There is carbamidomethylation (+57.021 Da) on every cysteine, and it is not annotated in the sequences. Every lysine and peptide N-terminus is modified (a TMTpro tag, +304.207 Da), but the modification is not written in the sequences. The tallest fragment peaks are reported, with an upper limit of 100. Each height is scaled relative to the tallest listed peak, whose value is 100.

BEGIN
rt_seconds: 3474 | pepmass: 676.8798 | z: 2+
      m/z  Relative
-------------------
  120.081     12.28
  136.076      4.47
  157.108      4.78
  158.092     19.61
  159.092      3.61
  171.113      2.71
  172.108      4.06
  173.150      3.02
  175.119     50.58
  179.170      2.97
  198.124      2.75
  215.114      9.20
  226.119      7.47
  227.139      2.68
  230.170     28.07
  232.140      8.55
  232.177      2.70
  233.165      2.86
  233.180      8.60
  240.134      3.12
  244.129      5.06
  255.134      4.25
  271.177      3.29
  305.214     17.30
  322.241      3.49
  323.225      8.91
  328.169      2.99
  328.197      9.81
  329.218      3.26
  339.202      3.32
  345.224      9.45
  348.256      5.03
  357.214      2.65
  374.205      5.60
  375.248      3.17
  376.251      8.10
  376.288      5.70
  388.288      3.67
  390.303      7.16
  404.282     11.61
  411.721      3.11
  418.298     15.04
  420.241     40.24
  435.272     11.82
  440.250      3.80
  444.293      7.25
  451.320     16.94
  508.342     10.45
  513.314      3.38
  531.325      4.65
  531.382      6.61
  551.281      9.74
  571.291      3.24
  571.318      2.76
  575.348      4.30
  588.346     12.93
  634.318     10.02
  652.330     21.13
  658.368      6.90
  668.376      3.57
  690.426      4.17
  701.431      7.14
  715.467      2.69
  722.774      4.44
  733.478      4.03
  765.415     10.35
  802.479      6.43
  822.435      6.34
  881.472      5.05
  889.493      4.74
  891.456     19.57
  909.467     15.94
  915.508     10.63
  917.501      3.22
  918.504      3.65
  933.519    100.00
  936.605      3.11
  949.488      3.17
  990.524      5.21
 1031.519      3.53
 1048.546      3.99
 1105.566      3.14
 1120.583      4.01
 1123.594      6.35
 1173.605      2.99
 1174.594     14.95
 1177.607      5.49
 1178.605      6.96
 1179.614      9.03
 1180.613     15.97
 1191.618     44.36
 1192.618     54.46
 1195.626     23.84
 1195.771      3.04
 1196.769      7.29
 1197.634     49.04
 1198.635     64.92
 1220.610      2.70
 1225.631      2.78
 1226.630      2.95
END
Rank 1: DMTLGSVLGR
Posterior probability: 99%
Other possibilities: none
Calculated mass: 1351.7454 Da
Precursor error: -0.3 ppm
Matched intensity: 42%
Bonds covered: 9 of 9
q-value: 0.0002
Protein: Peroxisomal acyl-coenzyme A oxidase 1 (Acox1, P07872)
Residues: 614-623
Order taken from the database: none
Peak annotations:
157.108  y1-H2O
158.092  y1-NH3
175.119  y1
215.114  y2-NH3
226.119  int GSV-H2O
232.140  y2
244.129  int GSV
305.214  whole tag
328.197  y3-NH3
345.224  y3
357.214  int LGSV
420.241  b1
444.293  y4
513.314  y5-H2O
531.325  y5
551.281  b2
571.318  y6-NH3
588.346  y6
634.318  b3-H2O
652.330  b3
701.431  y7
765.415  b4
802.479  y8
822.435  b5
881.472  a6
891.456  b6-H2O
909.467  b6
915.508  y9-H2O
933.519  y9
990.524  b7-H2O

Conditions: The sample was obtained from Rattus norvegicus. The sample: material: whole brain. The sample was digested using trypsin. Setup: Orbitrap Fusion, HCD.